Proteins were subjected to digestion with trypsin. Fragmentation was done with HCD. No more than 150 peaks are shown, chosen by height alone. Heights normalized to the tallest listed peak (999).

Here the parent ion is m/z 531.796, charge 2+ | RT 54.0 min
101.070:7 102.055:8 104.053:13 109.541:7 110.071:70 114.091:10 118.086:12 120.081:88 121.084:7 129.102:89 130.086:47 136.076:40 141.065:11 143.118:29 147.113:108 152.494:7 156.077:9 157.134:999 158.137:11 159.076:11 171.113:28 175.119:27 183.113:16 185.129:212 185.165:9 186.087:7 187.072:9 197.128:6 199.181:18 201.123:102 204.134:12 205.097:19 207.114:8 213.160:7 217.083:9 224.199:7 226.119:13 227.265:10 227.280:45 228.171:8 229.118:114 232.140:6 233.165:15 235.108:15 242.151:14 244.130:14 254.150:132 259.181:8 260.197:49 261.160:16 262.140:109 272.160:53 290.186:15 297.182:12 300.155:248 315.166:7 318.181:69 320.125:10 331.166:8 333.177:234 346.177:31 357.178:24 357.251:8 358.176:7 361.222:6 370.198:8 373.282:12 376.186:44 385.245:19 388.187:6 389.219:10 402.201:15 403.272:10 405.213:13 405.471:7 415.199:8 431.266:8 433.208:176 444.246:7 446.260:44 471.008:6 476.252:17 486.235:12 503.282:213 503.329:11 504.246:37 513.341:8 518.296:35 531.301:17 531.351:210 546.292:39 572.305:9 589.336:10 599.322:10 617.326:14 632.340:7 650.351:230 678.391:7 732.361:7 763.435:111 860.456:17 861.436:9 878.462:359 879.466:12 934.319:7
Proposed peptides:
  AIDLFGIADK (confident, 99%)
Calculated monoisotopic mass: 1061.5757 Da; Explained intensity: 76%; Bonds covered: 8 of 9; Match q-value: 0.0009; Neutral mass: 1061.577 Da; Peptide ends: one end was not made by the enzyme; Order not fixed by the main ion series: A1-I2
Fragment matches: 120.081 = F immonium | 121.084 = F immonium iso1 | 129.102 = y(1)-18 | 130.086 = y(1)-17 | 143.118 = int. GI-28 | 147.113 = y(1) | 157.134 = a(2) | 158.137 = a(2) iso1 | 159.076 = int. AD-28 | 171.113 = int. GI | 185.129 = b(2) | 187.072 = int. AD | 201.123 = int. ID-28 | 205.097 = int. FG | 229.118 = int. ID | 233.165 = int. LF-28 | 242.151 = int. GIA | 244.130 = y(2)-18 | 261.160 = int. LF | 262.140 = y(2) | 272.160 = a(3) | 300.155 = b(3) | 315.166 = y(3)-18 | 318.181 = int. LFG | 333.177 = y(3) | 357.178 = int. GIAD | 376.186 = int. DLF | 389.219 = int. FGIA | 431.266 = int. LFGI | 433.208 = int. DLFG | 446.260 = y(4) | 503.282 = y(5) | 589.336 = a(6) | 599.322 = b(6)-18 | 617.326 = b(6) | 632.340 = y(6)-18 | 650.351 = y(6) | 763.435 = y(7) | 860.456 = y(8)-18 | 861.436 = y(8)-17 | 878.462 = y(8) | 879.466 = y(8) iso1